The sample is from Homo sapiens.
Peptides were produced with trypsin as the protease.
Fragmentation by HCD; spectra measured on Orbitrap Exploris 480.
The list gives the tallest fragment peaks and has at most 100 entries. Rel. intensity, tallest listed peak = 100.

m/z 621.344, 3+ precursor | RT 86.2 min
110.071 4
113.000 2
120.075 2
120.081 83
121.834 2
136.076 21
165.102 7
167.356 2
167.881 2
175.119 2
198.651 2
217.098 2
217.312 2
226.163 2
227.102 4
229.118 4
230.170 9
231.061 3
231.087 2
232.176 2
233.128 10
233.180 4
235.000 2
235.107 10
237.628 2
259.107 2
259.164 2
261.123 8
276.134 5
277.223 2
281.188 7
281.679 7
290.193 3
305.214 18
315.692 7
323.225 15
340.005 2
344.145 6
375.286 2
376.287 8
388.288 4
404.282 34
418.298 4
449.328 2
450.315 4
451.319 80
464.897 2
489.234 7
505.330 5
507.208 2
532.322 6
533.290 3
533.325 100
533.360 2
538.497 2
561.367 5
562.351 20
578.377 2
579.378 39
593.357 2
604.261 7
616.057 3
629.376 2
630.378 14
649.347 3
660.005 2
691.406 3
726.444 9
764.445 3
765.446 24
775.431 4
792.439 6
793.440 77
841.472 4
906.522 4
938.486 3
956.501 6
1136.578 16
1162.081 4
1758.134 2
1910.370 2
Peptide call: [TMTpro]-VQ[Deamidated]PYLDDFQK[TMTpro]
Certainty: 0.99
Alternatives: none close
Modifications: a TMTpro tag on the N-terminus, deamidation on Q2 and a TMTpro tag on K10
Formula: C74[13C]14H134N14[15N]4O25
Monoisotopic mass: 1861.0119 Da
Intensity explained: 80%
Protein match: Apolipoprotein A-I (APOA1, P02647)
Protein's organism: Homo sapiens
Neutral mass: 1861.010 Da
Ions assigned: 451.32 -> y1, 226.16 -> y1++, 579.38 -> y2, 290.19 -> y2++, 726.44 -> y3, 841.47 -> y4, 956.50 -> y5, 404.28 -> b1, 533.33 -> b2, 630.38 -> b3, 793.44 -> b4, 906.52 -> b5, 1136.58 -> b7, 561.37 -> y2-H2O, 562.35 -> y2-NH3, 281.68 -> y2-NH3++, 938.49 -> y5-H2O, 775.43 -> b4-H2O, 376.29 -> a1, 505.33 -> a2, 765.45 -> a4, 227.10 -> internal Q[Deamidated]P, 229.12 -> internal LD, 231.06 -> internal DD, 233.13 -> internal PY-CO, 261.12 -> internal PY, 276.13 -> internal FQ, 344.15 -> internal LDD, 489.23 -> internal PYLD, 507.21 -> internal YLDD, 604.26 -> internal PYLDD, 120.08 -> F immonium, 136.08 -> Y immonium, 305.21 -> intact tag